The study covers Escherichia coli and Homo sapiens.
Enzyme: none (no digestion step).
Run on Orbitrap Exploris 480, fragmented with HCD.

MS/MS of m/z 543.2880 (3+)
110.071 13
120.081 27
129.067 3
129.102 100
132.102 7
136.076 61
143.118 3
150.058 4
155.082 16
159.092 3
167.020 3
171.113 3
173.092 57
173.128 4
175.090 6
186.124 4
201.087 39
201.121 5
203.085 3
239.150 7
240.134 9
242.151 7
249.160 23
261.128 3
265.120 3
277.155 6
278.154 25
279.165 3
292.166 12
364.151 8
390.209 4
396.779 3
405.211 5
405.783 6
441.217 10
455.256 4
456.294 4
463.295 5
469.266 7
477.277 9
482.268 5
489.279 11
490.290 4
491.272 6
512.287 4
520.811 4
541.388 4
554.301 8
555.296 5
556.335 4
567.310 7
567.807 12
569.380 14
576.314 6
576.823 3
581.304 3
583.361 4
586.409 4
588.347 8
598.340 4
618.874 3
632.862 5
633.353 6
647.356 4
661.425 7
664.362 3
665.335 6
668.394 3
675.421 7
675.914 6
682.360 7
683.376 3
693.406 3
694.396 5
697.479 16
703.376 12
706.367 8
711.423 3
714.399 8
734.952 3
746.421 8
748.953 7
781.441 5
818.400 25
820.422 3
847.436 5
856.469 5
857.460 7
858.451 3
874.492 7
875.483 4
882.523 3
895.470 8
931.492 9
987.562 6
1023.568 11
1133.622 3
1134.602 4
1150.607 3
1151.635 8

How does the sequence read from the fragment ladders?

The 3+ precursor ion, m/z 543.2880, has neutral mass 1626.842 Da.

Reading the y ions from the C-terminus, with water plus a proton (19.018) as the start:
y1 150.058: +131.040 = M
y2 278.154: +128.096 = K
y3 441.217: +163.063 = Y
y4 554.301: +113.084 = L/I
y5 682.360: +128.059 = Q
y7 895.470: +213.110 = a gap that fits G + R, or N + V (order open)
y8 1023.568: +128.098 = K
y9 1151.635: +128.067 = Q
Last y -> MH+ (whole peptide): 476.21 = an unresolved gap

With a proton (1.007) as the starting point, the b ladder from the N-terminus reads:
b2 201.087: +200.080 = a gap that fits A + E, or C + P (order open)
b3 364.151: +163.064 = Y
b 847.436: +483.285 = an unresolved gap

Between the cleavages of b 364.151 and y 1151.635, by the precursor mass: 113.07 = L/I
Between the cleavages of b 847.436 and y 895.470, by the precursor mass: 114.05 = N
Between the cleavages of b 847.436 and y 682.360, by the precursor mass: 99.06 = V

Together the steps give <gap 200.080>YLQKNVQLYKM, with each open stretch written as its mass. Mass does not tell L from I, so L stands for either.

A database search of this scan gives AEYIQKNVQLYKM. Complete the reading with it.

Gap 200.080 -> AE (200.080)
Total: 1626.844 Da calculated, 1626.842 Da from the precursor.

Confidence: 99%
What each peak is:
ion	m/z
immonium Y	136.076
y1	150.058
a2	173.092
b2	201.087
y2-NH3	261.128
y2	278.154
b3	364.151
internal-YIQ	405.211
y3	441.217
y8++	512.287
y4	554.301
y9-NH3++	567.807
y9++	576.314
y10++	632.862
y5-NH3	665.335
y5	682.360
y11++	714.399
b7	847.436
y7	895.470
y8	1023.568
y9-NH3	1134.602
y9	1151.635